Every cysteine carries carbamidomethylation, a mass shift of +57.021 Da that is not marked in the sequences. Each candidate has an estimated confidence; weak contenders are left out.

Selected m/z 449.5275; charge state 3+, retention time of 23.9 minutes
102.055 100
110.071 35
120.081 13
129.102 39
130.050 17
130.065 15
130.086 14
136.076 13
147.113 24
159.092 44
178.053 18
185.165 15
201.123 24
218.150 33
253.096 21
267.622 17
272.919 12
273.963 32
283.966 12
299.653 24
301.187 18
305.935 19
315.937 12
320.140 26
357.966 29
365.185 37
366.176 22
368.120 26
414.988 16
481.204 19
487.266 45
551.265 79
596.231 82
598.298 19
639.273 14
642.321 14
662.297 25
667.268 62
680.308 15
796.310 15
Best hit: DLHDDAEWM(ox)AK (prob. 99%)
PTMs: oxidation on M9
Calculated monoisotopic mass: 1345.5609 Da
Explained intensity: 71%
Bond coverage: 8 of 10
Residues the ladder does not order: D1-H3
Ion assignments:
102.055 100 immonium E
110.071 35 immonium H
120.081 13 unassigned
129.102 39 y1-H2O
130.050 17 unassigned
130.065 15 unassigned
130.086 14 y1-NH3
136.076 13 unassigned
147.113 24 y1
159.092 44 immonium W
178.053 18 unassigned
185.165 15 unassigned
201.123 24 a2
218.150 33 y2
253.096 21 unassigned
267.622 17 y4-NH3(2+)
272.919 12 unassigned
273.963 32 unassigned
283.966 12 unassigned
299.653 24 unassigned
301.187 18 y3-CH4SO
305.935 19 unassigned
315.937 12 unassigned
320.140 26 unassigned
357.966 29 unassigned
365.185 37 y3
366.176 22 b3
368.120 26 internal HDD
414.988 16 unassigned
481.204 19 b4
487.266 45 y4-CH4SO
551.265 79 y4
596.231 82 b5
598.298 19 unassigned
639.273 14 a6
642.321 14 unassigned
662.297 25 y5-H2O
667.268 62 b6
680.308 15 y5
796.310 15 b7

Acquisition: Digested with trypsin. Instrument: Orbitrap Exploris 480, HCD.